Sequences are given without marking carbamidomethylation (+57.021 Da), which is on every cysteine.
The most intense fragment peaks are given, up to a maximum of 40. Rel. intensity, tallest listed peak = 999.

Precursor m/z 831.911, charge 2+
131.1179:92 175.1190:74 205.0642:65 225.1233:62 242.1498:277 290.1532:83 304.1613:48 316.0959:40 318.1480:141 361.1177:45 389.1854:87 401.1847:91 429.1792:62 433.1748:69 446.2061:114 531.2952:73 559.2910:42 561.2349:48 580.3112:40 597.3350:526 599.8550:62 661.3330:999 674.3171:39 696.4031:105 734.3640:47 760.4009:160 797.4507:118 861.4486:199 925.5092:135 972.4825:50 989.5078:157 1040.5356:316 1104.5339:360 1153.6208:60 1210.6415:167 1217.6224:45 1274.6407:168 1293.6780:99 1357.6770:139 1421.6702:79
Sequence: IQM(ox)GIDQTVPLM(ox)ER
Conf.: 99%
Mods: oxidation on M3 and oxidation on M12
Chemical formula: C69H119N19O24S2
Matched intensity: 88%
Bonds covered: 10 of 13
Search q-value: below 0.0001
Organism: Mus musculus
Residues whose order the peaks leave open: I1-Q2, P10-M12
Annotated peaks: 175.12 [y1], 205.06 [int(M(ox)G)], 225.12 [b2-NH3], 242.15 [b2], 304.16 [y2], 318.15 [int(M(ox)GI)], 389.19 [b3], 429.18 [b4-NH3], 433.17 [int(M(ox)GID)], 446.21 [b4], 531.30 [a5], 559.29 [b5], 597.34 [y5-CH4SO], 661.33 [y5], 674.32 [b6], 696.40 [y6-CH4SO], 760.40 [y6], 797.45 [y7-CH4SO], 861.45 [y7], 925.51 [y8-CH4SO], 972.48 [y8-NH3], 989.51 [y8], 1040.54 [y9-CH4SO], 1104.53 [y9], 1153.62 [y10-CH4SO], 1210.64 [y11-CH4SO], 1217.62 [y10], 1274.64 [y11], 1357.68 [y12-CH4SO], 1421.67 [y12]

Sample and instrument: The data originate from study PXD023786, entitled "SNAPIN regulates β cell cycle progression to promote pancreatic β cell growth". The sample was obtained from Mus musculus. Sample details: strain: Min6; material: pancreatic beta cell line cells; treatment: anti-Flag pull-down; extract: Flag immunoprecipitation eluate. Protein digestion was performed with trypsin. Data were collected with HCD fragmentation on Orbitrap Fusion Lumos.